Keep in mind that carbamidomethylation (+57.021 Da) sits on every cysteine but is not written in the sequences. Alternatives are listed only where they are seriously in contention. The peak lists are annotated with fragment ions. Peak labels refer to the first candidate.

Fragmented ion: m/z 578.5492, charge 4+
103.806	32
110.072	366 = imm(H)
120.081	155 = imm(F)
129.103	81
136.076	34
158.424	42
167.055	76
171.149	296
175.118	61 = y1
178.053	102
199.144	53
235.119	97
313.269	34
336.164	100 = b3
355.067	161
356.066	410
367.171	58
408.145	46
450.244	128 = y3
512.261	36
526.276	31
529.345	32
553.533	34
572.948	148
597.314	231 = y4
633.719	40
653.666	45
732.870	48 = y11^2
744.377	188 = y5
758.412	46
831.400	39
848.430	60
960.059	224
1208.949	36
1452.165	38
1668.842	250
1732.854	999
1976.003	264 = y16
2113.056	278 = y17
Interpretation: TPHPALTEAKHQQQFFQFR 0.90
Mods: none
Monoisotopic mass: 2310.1658 Da
Share of listed intensity explained: 34%
Bonds covered: 7 of 18
Residues whose order the peaks leave open: T1-P2, P4-E8, A9-Q14, Q17-F18

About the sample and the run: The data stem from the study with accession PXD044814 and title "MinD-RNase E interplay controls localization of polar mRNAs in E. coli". The biological source of the sample is Escherichia coli. Experimental condition: strain: chi1488 (minicell-producing); material: minicells (cell poles); extract: anti-GFP pull-down of MS2-GFP-bound RNA, on-bead tryptic digest. Digestion of the proteins employed trypsin. Acquisition instrument: Q Exactive Plus. These are deconvoluted peaks, so an ion of higher charge, the precursor included, can appear at its 1+ m/z.